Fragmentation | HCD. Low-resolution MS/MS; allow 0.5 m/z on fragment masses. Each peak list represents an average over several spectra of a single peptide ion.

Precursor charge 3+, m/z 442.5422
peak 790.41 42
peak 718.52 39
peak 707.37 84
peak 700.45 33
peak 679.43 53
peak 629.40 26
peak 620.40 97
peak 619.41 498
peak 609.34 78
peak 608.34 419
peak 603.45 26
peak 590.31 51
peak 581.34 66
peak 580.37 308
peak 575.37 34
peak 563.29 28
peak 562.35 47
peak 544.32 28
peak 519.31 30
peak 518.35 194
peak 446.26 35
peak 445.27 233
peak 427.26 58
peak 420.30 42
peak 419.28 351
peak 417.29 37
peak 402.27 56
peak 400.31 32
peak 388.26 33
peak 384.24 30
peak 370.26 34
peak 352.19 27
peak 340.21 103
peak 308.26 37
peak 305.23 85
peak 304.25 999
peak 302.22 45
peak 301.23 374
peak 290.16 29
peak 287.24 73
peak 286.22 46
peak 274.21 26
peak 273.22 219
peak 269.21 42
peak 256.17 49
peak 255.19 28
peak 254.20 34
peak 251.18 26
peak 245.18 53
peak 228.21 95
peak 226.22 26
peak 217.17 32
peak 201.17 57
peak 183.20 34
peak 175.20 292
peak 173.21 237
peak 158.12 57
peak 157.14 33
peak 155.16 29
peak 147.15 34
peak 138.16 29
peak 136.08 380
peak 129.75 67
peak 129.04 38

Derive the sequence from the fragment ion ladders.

Precursor m/z 442.5422 at 3+ works out to 1324.605 Da neutral mass.

y ions, from the C-terminus, starting at water plus a proton (19.018):
y1 175.20: +156.18 = R
y2 304.25: +129.05 = E
y3 419.28: +115.03 = D
y4 518.35: +99.07 = V
y5 619.41: +101.06 = T
y6 718.52: +99.11 = V
Step from the final y ion to the whole peptide (MH+): 607.09 = a gap (residues unknown)

In the b series, reading runs from the N-terminus and begins at a proton (1.007):
b2 301.23: +300.22 = a gap, perhaps H + Y, or N + W
b3 388.26: +87.03 = S
b4 445.27: +57.01 = G
b5 608.34: +163.07 = Y
b6 707.37: +99.03 = V

The steps fix [300.22 Da]SGYVTVDER, where a mass stands for residues that they leave open.

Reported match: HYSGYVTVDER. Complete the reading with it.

HY accounts for the 300.22 gap (calc. 300.122).
The whole peptide comes to 1324.605 Da, against 1324.605 measured.

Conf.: 99%
Fragment assignments:
175.20  y(1)
304.25  y(2)
419.28  y(3)
518.35  y(4)
619.41  y(5)
718.52  y(6)
301.23  b(2)
388.26  b(3)
445.27  b(4)
608.34  b(5)
707.37  b(6)
286.22  y(2)-18
287.24  y(2)-17
402.27  y(3)-17
370.26  b(3)-18
427.26  b(4)-18
590.31  b(5)-18
790.41  b(7)-18
273.22  a(2)
136.08  imm(Y)
420.30  y(3) isotope
446.26  b(4) isotope
519.31  y(4) isotope
609.34  b(5) isotope
620.40  y(5) isotope